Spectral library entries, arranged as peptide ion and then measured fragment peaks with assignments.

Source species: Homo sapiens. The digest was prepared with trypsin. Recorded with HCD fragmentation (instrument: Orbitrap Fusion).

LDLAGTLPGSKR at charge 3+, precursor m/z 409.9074
110.071	3	?
120.080	3	?
129.065	3	internal-AG
129.102	8	?
130.086	2	?
145.060	3	internal-GS
147.076	2	?
147.112	3	?
155.081	2	internal-PG
157.133	11	internal-LA-CO
158.091	2	y1-NH3
159.076	3	internal-GT
159.091	2	?
169.132	2	?
173.128	3	?
175.118	20	y1
183.112	12	?
185.128	6	internal-LA
187.143	4	internal-TL-CO
197.128	3	internal-TL-H2O
201.123	36	a2
212.103	7	internal-AGT-H2O
215.139	3	internal-TL
226.157	2	?
229.118	27	b2
230.114	11	internal-AGT
242.149	2	internal-LAG
254.149	5	?
263.658	2	y5-H2O^2
272.663	32	y5^2
296.197	2	?
297.191	7	?
300.155	3	internal-DLA
315.203	3	?
325.187	7	?
329.168	3	?
329.205	3	y6^2
342.203	3	b3
343.199	3	internal-LAGT
359.716	2	?
361.199	4	?
370.211	2	internal-PGSK
390.248	2	y3
399.239	2	y8-H2O^2
408.240	7	y8^2
434.754	2	y9-H2O^2
440.215	4	?
443.759	7	y9^2
447.267	12	y4
492.257	4	?
500.300	2	y10^2
526.306	2	y5-H2O
527.297	6	b11^2
544.321	100	y5
547.279	7	?
557.816	2	y11^2
621.366	2	?
657.405	9	y6
658.307	2	?
687.440	2	?
758.453	7	y7
797.461	2	y8-H2O
815.474	22	y8
886.511	14	y9
Probability correct: 0.99

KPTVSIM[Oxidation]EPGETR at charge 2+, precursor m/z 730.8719
125.855	7	?
129.001	7	?
129.102	14	?
130.594	7	?
156.207	8	?
173.408	26	?
175.118	20	y1
217.697	9	?
226.154	21	b2
244.164	17	?
246.155	32	?
269.816	9	?
276.166	28	y2
426.267	15	b4
436.310	12	?
559.283	24	y5
666.823	22	y12^2
689.866	17	?
698.878	100	prec-CH4SO^2
721.873	42	prec-H2O^2
725.018	17	?
725.357	11	?
824.401	15	?
1035.484	25	y9
1268.624	15	b12-H2O
1332.666	13	y12
1420.825	15	?
Probability correct: 0.99

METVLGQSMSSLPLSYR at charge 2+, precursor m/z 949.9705
113.795	6	?
120.080	20	?
120.297	5	?
129.102	7	?
136.076	11	Y immonium
141.551	6	?
158.003	7	?
173.127	12	internal-TV-CO
175.118	25	y1
177.102	7	?
185.163	8	?
186.087	8	internal-GQ
199.106	7	?
201.123	16	internal-TV
203.527	8	?
211.144	13	internal-LP
219.079	7	internal-SM
232.141	13	?
260.322	8	?
261.090	26	b2
330.169	9	?
344.127	41	b3-H2O
362.137	34	b3
415.201	11	?
425.209	11	y3
433.214	12	?
443.197	45	b4-H2O
461.205	18	b4
564.219	9	?
635.352	82	y5
835.474	17	y7
857.466	12	?
918.943	12	?
922.495	34	y8
1013.976	13	?
1046.468	10	b10-H2O
1053.535	14	y9
1054.548	14	y9 M+1
1096.989	12	?
1097.310	16	?
1122.539	11	y10-H2O
1138.044	13	?
1140.577	62	y10
1144.164	19	?
1162.966	10	?
1182.151	10	?
1252.670	15	?
1268.634	23	y11
1305.270	25	?
1308.643	12	y12-NH3
1325.658	100	y12
1438.726	34	y13
1439.755	26	?
Probability correct: 0.99

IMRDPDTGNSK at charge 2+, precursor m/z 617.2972
110.070	10	?
112.101	4	?
117.292	5	?
119.467	4	?
122.226	6	?
123.974	5	?
124.881	5	?
126.956	5	?
129.101	100	y1-H2O
130.086	16	y1-NH3
144.889	7	?
147.111	45	y1
148.130	18	?
148.139	13	?
148.170	8	?
169.133	8	?
171.512	7	?
175.118	16	?
195.867	6	?
198.843	6	?
216.133	15	y2-H2O
217.136	20	a2
234.143	54	y2
240.132	9	?
291.936	7	?
331.155	8	y3-NH3
354.133	8	?
357.212	8	?
388.174	11	?
401.233	12	b3
405.213	9	y4
419.242	14	?
471.217	8	?
501.224	9	?
506.256	84	y5
516.258	95	b4
579.975	10	?
593.774	9	?
595.277	11	?
599.292	10	?
599.784	19	?
600.277	10	?
608.293	62	prec-H2O^2
608.790	86	prec-NH3^2
629.395	8	?
718.333	47	y7
728.337	99	b6
756.429	18	?
804.441	21	?
804.876	13	?
805.400	15	?
805.907	18	?
861.403	14	?
886.410	27	b8
887.402	11	?
972.446	15	y9-NH3
1000.448	54	b9
1087.487	19	b10
Probability correct: 0.99

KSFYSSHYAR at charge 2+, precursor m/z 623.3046
110.070	17	H immonium
125.426	8	?
129.101	100	?
130.086	11	?
136.075	10	Y immonium
137.440	12	?
147.021	11	?
147.112	36	?
148.132	24	?
148.155	47	?
148.164	25	?
169.096	10	?
175.118	29	y1
187.143	18	?
221.085	13	?
293.606	13	?
420.119	12	?
515.744	18	y8^2
516.249	31	?
559.256	15	y9^2
561.926	13	?
574.307	16	?
591.321	19	?
614.311	38	prec-H2O^2
616.820	17	?
633.316	14	y5
720.337	23	y6
829.911	15	?
883.411	29	y7
955.477	14	?
996.489	18	?
1030.476	30	y8
1100.557	16	?
1117.497	38	y9
Probability correct: 0.99

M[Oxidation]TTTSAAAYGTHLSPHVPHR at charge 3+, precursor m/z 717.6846
110.071	19	H immonium
129.102	27	?
131.118	13	?
136.075	15	Y immonium
157.096	16	?
175.118	33	y1
185.092	18	b2-CH4SO
221.095	32	a2
231.079	15	b2-H2O
242.150	34	?
249.090	72	b2
252.107	14	?
265.118	13	?
286.139	20	b3-CH4SO
293.113	31	?
332.126	15	b3-H2O
406.197	16	?
409.231	100	y3
427.231	16	?
433.174	11	b4-H2O
456.208	19	?
540.304	16	?
572.284	16	?
604.805	31	?
619.331	20	y11^2
625.311	19	?
653.344	16	?
653.837	15	?
655.327	15	?
661.313	11	?
665.324	11	?
690.339	13	?
700.348	19	?
700.860	24	y12^2
706.011	12	?
708.855	21	?
709.323	12	?
712.012	14	prec-NH3^3
736.382	26	y13^2
736.880	35	y13^2 M+1
741.350	18	?
742.411	41	y6
771.898	37	y14^2
772.400	47	y14^2 M+1
794.370	11	?
807.418	35	y15^2
829.443	47	y7
831.426	18	?
850.938	50	y16^2
866.395	12	?
895.419	37	?
901.460	54	y17^2
917.395	40	?
942.526	26	y8
943.494	25	?
944.480	14	?
951.985	44	y18^2
952.486	70	y18^2 M+1
979.497	18	?
1003.008	15	?
1008.495	19	?
1193.587	38	?
1237.656	16	y11
1400.724	11	y12
Probability correct: 0.99